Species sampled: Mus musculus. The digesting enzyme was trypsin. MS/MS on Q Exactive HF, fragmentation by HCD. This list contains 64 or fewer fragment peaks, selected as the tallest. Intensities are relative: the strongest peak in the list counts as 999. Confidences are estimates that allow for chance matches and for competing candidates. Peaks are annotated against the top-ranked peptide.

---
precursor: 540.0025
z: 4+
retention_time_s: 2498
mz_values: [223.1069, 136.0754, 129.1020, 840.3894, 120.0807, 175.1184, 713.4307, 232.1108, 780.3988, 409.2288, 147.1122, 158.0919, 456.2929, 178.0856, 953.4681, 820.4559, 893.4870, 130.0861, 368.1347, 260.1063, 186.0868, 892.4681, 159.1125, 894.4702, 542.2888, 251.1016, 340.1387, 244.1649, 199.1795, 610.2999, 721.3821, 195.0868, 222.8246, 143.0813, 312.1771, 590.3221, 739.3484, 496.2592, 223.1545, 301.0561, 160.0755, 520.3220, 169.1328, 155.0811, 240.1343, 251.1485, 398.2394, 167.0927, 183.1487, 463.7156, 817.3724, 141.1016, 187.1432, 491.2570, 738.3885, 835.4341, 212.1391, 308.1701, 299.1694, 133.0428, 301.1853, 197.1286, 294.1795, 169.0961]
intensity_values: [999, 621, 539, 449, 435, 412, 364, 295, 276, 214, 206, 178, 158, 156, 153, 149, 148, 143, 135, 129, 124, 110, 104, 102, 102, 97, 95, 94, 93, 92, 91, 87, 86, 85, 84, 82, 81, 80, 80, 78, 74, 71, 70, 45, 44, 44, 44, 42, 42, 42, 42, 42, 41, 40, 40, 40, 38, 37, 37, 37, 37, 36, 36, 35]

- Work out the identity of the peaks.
  a2 at 223.11 | Imm-Y at 136.08 | y7 at 840.39 | Imm-F at 120.08 | y1 at 175.12 | y3 at 409.23 | y1-NH3 at 158.09 | y8 at 953.47 | b2 at 251.10 | y5 at 610.30 | int(GH) at 195.09 | y2 at 312.18 | y6 at 739.35 | y4 at 496.26 | int(HI-CO) at 223.15 | int(HI) at 251.15 | int(GH-CO) at 167.09

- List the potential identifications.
  SYFGHGMLSSHITENSPHR
How sure: 99%
Competing matches: nothing close

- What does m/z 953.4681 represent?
  Assignment for m/z 953.4681: y8, i.e. the last 8 residues (ITENSPHR), charge 1+.

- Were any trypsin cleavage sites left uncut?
  The peptide contains none.

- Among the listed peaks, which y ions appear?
  y1, y2, y3, y4, y5, y6, y7 and y8.

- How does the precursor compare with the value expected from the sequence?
  Expected m/z 540.0037; deviation -2.3 ppm.